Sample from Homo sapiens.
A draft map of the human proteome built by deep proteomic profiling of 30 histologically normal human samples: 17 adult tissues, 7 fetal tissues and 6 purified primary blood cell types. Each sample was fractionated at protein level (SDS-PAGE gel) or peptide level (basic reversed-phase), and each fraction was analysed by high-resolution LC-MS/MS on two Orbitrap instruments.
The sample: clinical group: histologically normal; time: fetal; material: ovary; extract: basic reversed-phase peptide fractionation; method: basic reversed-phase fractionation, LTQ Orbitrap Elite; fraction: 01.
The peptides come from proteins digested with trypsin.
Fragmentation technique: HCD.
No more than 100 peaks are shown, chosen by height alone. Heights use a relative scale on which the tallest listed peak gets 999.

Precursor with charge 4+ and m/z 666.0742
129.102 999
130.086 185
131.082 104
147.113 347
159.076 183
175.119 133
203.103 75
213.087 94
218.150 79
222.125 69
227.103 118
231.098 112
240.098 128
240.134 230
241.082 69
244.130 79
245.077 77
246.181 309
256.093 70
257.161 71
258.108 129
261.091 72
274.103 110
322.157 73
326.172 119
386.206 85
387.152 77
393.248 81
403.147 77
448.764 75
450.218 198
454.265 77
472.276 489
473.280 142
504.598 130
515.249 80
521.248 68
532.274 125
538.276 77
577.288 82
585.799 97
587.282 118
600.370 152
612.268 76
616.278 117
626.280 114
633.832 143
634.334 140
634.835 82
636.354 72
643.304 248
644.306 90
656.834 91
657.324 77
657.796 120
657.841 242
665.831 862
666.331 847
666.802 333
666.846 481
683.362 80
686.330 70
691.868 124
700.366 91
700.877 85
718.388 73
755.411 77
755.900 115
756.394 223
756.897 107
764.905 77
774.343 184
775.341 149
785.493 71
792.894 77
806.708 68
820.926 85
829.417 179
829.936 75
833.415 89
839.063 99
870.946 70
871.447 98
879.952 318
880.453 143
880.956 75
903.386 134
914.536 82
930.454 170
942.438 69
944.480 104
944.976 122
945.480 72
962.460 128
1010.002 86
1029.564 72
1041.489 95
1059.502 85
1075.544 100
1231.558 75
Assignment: KQEEQMETEQQ(deam)NKDEGKKPEVK
Conf.: 75%
Runners-up: KQEEQMETEQQN(deam)KDEGKKPEVK (10%); KQEEQMETEQ(deam)QNKDEGKKPEVK (10%)
The peaks do not settle the modification site.
Protein: PC4 and SFRS1-interacting protein (PSIP1, O75475); Protein positions: 317-338; Observed mass: 2660.268 Da
Peak labels (first sequence):
y1 147.113
y2 246.181
y4 472.276
y5 600.370
y7 785.493
y7^2 393.248
y8 914.536
y9 1029.564
y11^2 636.354
y12^2 700.877
y13^2 764.905
y14^2 829.417
y15^2 879.952
y16^2 944.480
y17^2 1010.002
b2 257.161
b3 386.206
b4 515.249
b5 643.304
b5^2 322.157
b6 774.343
b7 903.386
b21^3 839.063
y1-H2O 129.102
y1-NH3 130.086
y4-H2O 454.265
y8-H2O^2 448.764
y12-H2O^2 691.868
y13-H2O^2 755.900
y13-NH3^2 756.394
y14-NH3^2 820.926
y15-H2O^2 870.946
y15-NH3^2 871.447
b2-NH3 240.134
b5-NH3 626.280
internal-ET-CO 203.103
internal-ET-H2O 213.087
internal-PE 227.103
internal-ET 231.098
internal-QE-H2O 240.098
internal-KD 244.130
internal-DE 245.077
internal-QE 258.108
internal-ME 261.091
internal-PEV 326.172
internal-QEE 387.152
y4 isotope 473.280
b5 isotope 644.306
y13-NH3^2 isotope 756.897
b6 isotope 775.341
y15^2 isotope 880.453
y15^2 2nd isotope 880.956
y16^2 isotope 944.976
y16^2 2nd isotope 945.480